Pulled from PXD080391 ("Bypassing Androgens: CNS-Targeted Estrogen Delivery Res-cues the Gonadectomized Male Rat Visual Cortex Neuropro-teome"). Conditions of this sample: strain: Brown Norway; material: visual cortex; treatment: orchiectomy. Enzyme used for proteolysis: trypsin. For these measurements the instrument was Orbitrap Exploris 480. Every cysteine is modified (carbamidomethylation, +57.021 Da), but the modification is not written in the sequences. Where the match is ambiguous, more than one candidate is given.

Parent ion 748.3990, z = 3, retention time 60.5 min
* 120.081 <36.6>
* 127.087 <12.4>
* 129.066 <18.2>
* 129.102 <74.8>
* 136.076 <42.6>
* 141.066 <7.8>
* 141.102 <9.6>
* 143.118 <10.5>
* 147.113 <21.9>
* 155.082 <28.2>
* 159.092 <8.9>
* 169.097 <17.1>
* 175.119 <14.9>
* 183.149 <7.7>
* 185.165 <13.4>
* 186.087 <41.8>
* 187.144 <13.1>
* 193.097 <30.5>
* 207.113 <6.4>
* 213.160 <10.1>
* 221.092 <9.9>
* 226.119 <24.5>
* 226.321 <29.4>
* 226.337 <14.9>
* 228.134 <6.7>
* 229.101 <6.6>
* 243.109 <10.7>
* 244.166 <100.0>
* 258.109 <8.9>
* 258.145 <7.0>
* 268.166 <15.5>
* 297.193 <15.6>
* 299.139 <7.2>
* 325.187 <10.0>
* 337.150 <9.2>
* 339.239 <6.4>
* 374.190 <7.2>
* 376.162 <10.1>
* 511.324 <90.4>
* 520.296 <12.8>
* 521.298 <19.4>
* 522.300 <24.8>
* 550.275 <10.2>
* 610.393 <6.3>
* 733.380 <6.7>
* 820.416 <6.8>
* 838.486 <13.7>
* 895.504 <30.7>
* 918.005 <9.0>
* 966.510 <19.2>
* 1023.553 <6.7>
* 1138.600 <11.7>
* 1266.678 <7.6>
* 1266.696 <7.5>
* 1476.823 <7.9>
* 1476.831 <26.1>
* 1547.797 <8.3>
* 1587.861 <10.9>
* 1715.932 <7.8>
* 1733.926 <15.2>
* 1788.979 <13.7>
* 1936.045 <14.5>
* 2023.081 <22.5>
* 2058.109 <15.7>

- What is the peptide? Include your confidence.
  - GQGPAVQEPLKDQGPMVPGLPK, probability 0.99

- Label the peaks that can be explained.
  244.166 [y2+], 511.324 [y5+], 129.102 [y1-H2O+], 186.087 [b2+], 895.504 [y9+], 226.119 [int GPA], 147.113 [y1+], 2058.109 [y20+], 268.166 [int PAV], 1733.926 [y16+], 838.486 [y8+], 1138.600 [y11+], 1587.861 [y15-H2O+], 243.109 [b3+], 325.187 [int GPAV], 1476.823 [y14+], 1266.696 [y12+], 339.239 [y3-H2O+], 610.393 [y6+]

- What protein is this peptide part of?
  Microtubule-associated protein 6 (Map6, Q63560), residues 646 to 667.

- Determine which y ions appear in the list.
  y1, y2, y5, y6, y8, y9, y11, y12, y14, y16 and y20.

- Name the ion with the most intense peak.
  Peak at m/z 244.166, assigned y2+: the last 2 residues (PK), charge 1+.

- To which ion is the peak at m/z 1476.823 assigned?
  At m/z 1476.823 the ion is y14+, which denotes the last 14 residues (PLKDQGPMVPGLPK), charge 1+.